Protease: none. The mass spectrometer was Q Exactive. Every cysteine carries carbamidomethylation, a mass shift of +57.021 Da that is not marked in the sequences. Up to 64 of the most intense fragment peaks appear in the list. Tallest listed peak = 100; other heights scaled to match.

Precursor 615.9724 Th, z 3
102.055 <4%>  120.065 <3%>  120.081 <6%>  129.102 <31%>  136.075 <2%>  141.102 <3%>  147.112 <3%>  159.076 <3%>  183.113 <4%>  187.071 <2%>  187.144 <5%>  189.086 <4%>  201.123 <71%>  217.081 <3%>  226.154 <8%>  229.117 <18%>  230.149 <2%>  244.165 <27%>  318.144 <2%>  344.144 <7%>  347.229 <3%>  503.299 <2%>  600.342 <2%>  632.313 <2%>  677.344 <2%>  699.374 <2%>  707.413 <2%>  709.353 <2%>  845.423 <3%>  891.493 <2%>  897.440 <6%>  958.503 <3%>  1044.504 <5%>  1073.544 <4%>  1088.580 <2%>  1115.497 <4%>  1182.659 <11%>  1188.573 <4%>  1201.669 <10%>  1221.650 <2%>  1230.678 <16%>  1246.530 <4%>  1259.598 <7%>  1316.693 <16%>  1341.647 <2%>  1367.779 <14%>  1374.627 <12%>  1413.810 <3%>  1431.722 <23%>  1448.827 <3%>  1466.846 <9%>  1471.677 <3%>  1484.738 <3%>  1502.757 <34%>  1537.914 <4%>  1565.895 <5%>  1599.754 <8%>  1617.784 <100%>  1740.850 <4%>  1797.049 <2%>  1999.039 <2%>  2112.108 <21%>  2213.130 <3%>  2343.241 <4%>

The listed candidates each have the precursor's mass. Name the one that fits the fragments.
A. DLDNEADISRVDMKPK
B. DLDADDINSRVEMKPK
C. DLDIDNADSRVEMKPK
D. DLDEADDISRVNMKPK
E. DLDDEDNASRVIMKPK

Answer: B, DLDADDINSRVEMKPK.

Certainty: confident, 99%
Fragment assignments: 147.112 (y1) | 244.165 (y2) | 503.299 (y4) | 1088.580 (y9) | 1201.669 (y10) | 1316.693 (y11) | 1431.722 (y12) | 1502.757 (y13) | 1617.784 (y14) | 229.117 (b2) | 344.144 (b3) | 1115.497 (b10) | 129.102 (y1-H2O) | 226.154 (y2-H2O) | 1484.738 (y13-H2O) | 201.123 (a2) | 159.076 (internal DA-CO) | 187.071 (internal DA) | 102.055 (E immonium)